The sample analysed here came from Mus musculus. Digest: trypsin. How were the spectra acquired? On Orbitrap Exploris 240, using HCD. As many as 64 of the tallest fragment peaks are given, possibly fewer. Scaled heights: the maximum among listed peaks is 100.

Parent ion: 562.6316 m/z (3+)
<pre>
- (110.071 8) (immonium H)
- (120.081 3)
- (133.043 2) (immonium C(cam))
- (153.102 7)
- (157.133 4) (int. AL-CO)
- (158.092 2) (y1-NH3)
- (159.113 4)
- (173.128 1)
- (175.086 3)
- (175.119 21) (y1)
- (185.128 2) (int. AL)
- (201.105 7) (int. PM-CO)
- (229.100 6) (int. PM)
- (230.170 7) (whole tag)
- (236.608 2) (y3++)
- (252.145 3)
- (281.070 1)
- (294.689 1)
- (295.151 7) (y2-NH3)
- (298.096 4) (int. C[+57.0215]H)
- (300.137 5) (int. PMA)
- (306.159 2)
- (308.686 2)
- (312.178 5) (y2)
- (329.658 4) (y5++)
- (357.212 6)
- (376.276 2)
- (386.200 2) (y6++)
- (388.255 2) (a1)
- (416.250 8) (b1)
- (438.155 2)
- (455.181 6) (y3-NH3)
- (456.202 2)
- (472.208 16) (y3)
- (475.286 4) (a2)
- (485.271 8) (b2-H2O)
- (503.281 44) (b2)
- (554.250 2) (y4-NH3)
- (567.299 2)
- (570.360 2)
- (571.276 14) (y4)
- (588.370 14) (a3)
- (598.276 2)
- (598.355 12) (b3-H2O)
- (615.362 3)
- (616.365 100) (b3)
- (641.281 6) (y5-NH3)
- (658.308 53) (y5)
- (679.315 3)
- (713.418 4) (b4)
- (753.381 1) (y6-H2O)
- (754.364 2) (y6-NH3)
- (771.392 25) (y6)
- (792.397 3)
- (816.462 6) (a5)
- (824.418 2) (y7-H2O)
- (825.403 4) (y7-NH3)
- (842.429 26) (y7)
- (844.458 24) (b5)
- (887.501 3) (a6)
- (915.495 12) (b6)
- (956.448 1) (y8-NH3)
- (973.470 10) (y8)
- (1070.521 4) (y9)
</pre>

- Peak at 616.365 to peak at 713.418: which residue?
  The gap equals 97.053 and corresponds to proline (P), which has a residue mass of 97.053.

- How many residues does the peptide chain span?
  It contains 12 residues.

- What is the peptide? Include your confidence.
  * [+229.1629]-WSLPMALSVC[+57.0215]HR (99%)

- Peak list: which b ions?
  b1, b2, b3, b4, b5 and b6.

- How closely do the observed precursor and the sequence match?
  The deviation from the calculated m/z of 562.6321 is -0.9 ppm.

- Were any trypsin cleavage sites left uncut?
  None were missed.